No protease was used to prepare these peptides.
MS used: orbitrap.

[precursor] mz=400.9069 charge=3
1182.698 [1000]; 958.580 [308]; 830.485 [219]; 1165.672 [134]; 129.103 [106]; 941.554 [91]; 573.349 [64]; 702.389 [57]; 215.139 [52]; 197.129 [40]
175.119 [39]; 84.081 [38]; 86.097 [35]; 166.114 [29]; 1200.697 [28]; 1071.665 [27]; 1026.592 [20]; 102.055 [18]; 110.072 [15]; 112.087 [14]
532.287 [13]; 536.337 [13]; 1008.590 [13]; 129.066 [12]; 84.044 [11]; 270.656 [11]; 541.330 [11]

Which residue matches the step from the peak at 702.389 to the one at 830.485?
The interval measures 128.096 and matches lysine (K), residue mass 128.095.

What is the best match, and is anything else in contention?
EIKKEIERR - firm

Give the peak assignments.
84.044,immonium E-H2O
84.081,immonium K-NH3
86.097,immonium L/I
102.055,a1
112.087,immonium R-NH3
166.114,y2++
175.119,y1
215.139,a2
536.337,y8++
573.349,y4
702.389,y5
830.485,y6
941.554,y7-NH3
958.580,y7
1008.590,b8-H2O
1026.592,b8
1071.665,y8

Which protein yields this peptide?
UBX domain-containing protein 4 (UBXN4, Q92575), residues 221 to 229.

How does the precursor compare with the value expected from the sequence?
By calculation the m/z is 400.9068, which means an error of +0.2 ppm.